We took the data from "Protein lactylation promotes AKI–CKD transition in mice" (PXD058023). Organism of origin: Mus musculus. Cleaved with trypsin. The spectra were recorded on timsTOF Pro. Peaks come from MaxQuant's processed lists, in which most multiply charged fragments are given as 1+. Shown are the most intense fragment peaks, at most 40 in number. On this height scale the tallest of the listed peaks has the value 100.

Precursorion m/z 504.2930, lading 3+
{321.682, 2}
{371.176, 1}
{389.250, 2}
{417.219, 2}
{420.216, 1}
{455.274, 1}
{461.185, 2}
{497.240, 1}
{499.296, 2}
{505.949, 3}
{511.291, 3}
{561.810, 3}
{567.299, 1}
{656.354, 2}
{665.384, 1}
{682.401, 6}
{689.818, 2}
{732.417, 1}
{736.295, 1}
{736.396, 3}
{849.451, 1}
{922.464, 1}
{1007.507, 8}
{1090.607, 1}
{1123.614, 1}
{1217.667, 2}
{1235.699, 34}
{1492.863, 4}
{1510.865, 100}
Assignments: nothing assigned
Putative IDs: unassigned